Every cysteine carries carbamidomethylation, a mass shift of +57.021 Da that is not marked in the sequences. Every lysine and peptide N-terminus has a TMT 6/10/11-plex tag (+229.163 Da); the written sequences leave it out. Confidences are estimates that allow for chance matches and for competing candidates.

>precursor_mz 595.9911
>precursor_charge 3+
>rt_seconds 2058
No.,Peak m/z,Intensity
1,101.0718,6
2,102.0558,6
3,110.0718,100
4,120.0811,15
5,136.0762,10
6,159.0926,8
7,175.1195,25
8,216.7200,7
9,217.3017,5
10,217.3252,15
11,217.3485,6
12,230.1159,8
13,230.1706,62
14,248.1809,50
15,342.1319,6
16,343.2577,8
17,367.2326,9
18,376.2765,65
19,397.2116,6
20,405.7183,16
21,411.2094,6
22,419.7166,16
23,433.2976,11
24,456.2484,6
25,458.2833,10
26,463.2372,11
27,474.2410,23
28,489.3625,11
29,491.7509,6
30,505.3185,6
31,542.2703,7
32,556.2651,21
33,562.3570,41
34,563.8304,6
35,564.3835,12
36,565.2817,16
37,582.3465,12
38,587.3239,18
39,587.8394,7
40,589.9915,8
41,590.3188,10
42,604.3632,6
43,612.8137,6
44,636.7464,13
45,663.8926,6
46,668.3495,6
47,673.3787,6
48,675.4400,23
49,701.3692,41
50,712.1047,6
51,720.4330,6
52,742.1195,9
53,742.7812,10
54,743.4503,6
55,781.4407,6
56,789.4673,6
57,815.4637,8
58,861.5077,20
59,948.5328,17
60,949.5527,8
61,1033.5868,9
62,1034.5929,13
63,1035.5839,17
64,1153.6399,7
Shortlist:
1. LN[+0.9840]ENHSGELWK [99%]
PTMs: deamidation on N2
Molecular formula: C74[13C]8H126N18[15N]2O24
Theoretical neutral mass: 1784.9463 Da
Mass error: +2.9 ppm
Bond coverage: 10 of 10
Source protein: Scaffold protein ILK (Ilk, Q99J82)
Residues: 199-209
Taxon: Rattus norvegicus
Annotated peaks: 376.2765 (y1), 562.3570 (y2), 675.4400 (y3), 861.5077 (y5), 948.5328 (y6), 343.2577 (b1), 458.2833 (b2), 587.3239 (b3), 701.3692 (b4), 419.7166 (b5++), 463.2372 (b6++), 491.7509 (b7++), 556.2651 (b8++), 612.8137 (b9++), 411.2094 (b5-NH3++), 673.3787 (a4), 589.9915 (p-H2O+++), 590.3188 (p-NH3+++), 102.0558 (immonium E), 110.0718 (immonium H), 159.0926 (immonium W), 230.1706 (tag ion)

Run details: Biological source: Rattus norvegicus. Conditions of this sample: material: adenohypophysis; multiplexed conditions: negative control and GnRH (gonadorelin) treated. The enzyme used for digestion was trypsin. Acquisition details: instrument Q Exactive HF, fragmentation HCD.